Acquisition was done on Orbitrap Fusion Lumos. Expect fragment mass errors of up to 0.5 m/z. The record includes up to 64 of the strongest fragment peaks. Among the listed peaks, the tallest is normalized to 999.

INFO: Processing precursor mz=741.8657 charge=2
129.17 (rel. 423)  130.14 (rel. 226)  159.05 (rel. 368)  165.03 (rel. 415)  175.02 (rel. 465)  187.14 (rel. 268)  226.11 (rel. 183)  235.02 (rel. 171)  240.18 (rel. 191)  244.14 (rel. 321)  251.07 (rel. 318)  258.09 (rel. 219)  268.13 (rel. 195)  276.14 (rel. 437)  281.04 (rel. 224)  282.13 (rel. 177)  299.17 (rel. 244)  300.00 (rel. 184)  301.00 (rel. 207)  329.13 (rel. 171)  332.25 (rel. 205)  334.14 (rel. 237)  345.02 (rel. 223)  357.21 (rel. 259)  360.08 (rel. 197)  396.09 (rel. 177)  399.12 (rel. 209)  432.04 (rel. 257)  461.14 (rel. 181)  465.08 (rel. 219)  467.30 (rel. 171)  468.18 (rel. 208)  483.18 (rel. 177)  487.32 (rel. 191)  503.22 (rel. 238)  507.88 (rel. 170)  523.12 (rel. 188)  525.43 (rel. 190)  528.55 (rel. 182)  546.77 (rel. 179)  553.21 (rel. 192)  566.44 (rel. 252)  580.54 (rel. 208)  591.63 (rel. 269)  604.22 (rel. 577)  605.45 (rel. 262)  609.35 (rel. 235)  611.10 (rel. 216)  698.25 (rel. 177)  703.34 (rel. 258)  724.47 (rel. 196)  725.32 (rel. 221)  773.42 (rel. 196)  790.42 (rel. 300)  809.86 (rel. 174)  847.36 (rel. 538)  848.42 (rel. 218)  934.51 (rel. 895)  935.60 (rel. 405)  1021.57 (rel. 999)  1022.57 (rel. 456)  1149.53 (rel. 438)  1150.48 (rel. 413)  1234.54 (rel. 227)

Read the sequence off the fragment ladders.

Given a precursor m/z of 741.8657 and a charge of 2+, the neutral mass equals 1481.717 Da.

The y-ion series, read from the C-terminus, with a start of 19.018 (water plus a proton):
y1 175.02: +156.00 = R
y? 503.22: +328.20 = a gap, left open
y? 604.22: +101.00 = T
y? 703.34: +99.12 = V
y? 790.42: +87.08 = S
y? 847.36: +56.94 = G
y? 934.51: +87.15 = S
y? 1021.57: +87.06 = S
y? 1149.53: +127.96 = K/Q
Spacing between the final y ion and MH+: 333.19 = a mass that would fit F + W, or M(+15.99) + W

Here is the b series, read from the N-terminus and starting from a proton (1.007):
b? 187.14: +186.13 = a mass that would fit W, or A + D, or E + G, or S + V
b? 334.14: +147.00 = a mass that would fit F, or M(+15.99)

Result: [186.13][147.00](K/Q)SSGSVT[328.20]R, incomplete where a mass is shown.

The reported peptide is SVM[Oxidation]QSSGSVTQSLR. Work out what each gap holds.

186.13 = SV (calculated 186.100)
147.00 = M[Oxidation] (calculated 147.035)
328.20 = QSL (calculated 328.175)
The whole peptide comes to 1481.714 Da, against 1481.717 measured.

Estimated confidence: secure, 99%
Fragment annotation: 1021.57 is y10; 934.51 is y9; 604.22 is y5; 847.36 is y8; 175.02 is y1; 1022.57 is y10 isotope; 1149.53 is y11; 935.60 is y9 isotope; 159.05 is a2; 790.42 is y7; 187.14 is b2; 357.21 is y3-18; 703.34 is y6; 503.22 is y4; 334.14 is b3; 848.42 is y8 isotope; 698.25 is y13^2+